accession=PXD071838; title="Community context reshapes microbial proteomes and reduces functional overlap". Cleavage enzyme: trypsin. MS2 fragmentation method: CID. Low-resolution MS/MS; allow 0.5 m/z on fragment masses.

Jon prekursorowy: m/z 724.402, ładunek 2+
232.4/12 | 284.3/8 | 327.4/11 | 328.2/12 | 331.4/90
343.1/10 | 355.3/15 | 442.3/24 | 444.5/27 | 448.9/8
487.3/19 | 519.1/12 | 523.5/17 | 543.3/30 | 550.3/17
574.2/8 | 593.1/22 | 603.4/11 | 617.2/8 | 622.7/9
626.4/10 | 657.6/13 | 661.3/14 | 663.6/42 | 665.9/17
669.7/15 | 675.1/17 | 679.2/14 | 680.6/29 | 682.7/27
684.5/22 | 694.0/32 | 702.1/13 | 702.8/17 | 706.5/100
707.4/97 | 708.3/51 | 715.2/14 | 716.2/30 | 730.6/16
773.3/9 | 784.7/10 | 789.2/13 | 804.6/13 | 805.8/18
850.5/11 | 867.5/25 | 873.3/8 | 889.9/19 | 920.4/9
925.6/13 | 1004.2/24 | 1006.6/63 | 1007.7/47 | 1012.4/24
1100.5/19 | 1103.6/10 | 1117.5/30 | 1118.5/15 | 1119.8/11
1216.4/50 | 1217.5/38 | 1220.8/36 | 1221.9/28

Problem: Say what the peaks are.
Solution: 232.4 -> y2 +GR, 331.4 -> y3 +V, 444.5 -> y4 +I, 657.6 -> y6 +NV, 804.6 -> y7 +F, 1006.6 -> y9 +TT, 1220.8 -> y11 +DV, 343.1 -> b3 +NID, 442.3 -> b4 +V, 1117.5 -> b10, 626.4 -> b6-18, 1100.5 -> b10-17, 543.3 -> b5 or y5, 1007.7 -> y9 13C, 1118.5 -> b10 13C, 1221.9 -> y11 13C

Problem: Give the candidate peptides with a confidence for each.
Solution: NIDVTTFNVIVGR - 0.99

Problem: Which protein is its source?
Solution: Probable butyrate kinase (buk, A0A1M5ZRY7, Butyrivibrio fibrisolvens), residues 63 to 75.

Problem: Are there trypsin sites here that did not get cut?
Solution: It has none.

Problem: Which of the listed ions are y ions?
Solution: y2, y3, y4, y6, y7, y9 and y11.